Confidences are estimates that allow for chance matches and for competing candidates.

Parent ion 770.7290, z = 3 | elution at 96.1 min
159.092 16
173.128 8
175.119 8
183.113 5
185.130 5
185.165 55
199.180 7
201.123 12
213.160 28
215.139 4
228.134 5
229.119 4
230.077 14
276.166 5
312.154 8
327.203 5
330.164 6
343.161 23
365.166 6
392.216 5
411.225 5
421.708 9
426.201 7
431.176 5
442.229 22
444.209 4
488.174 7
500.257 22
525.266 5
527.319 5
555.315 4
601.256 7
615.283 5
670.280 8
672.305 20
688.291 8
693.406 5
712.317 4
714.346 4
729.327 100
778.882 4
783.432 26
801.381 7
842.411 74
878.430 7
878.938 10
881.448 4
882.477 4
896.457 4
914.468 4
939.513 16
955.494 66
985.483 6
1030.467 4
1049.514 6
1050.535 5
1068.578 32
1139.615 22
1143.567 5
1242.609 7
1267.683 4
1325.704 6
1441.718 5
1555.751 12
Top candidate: VLNDITVDDWAIIIGGDSHTR 99%
Modified residues: none
Formula: C101H160N28O34
Monoisotopic mass: 2309.1652 Da
Precursor mass error: -0.0 ppm
Bonds covered: 16 of 20
Precursor neutral mass: 2309.165 Da
Order not shown by the fragments: V1-L2, T6-V7, S18-H19
Labelled peaks:
m/z 159.09: imm(W)
m/z 173.13: internal TV-28
m/z 175.12: y1
m/z 183.11: internal TV-18
m/z 185.13: internal AI
m/z 185.17: a2
m/z 201.12: internal TV
m/z 213.16: b2
m/z 215.14: internal IT
m/z 228.13: internal LN
m/z 229.12: internal DI
m/z 230.08: internal ND
m/z 276.17: y2
m/z 312.15: internal DIT-18
m/z 327.20: b3
m/z 330.16: internal DIT
m/z 343.16: internal LND
m/z 365.17: y7^2
m/z 421.71: y8^2
m/z 431.18: internal TVDD
m/z 442.23: b4
m/z 444.21: internal NDIT
m/z 488.17: internal DDWA
m/z 500.26: y4
m/z 527.32: a5
m/z 555.32: b5
m/z 615.28: y5
m/z 672.31: y6
m/z 729.33: y7
m/z 842.41: y8
m/z 878.43: y16^2
m/z 878.94: y16^2 iso1
m/z 955.49: y9
m/z 985.48: b9
m/z 1049.51: y19^2
m/z 1068.58: y10
m/z 1139.62: y11
m/z 1242.61: b11
m/z 1325.70: y12
m/z 1555.75: y14

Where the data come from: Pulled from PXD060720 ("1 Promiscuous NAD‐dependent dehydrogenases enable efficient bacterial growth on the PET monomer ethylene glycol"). The biological source of the sample is Paracoccus denitrificans SD1. Digestion was done with trypsin. For these measurements the instrument was Orbitrap Exploris 480 and fragmentation was done by HCD.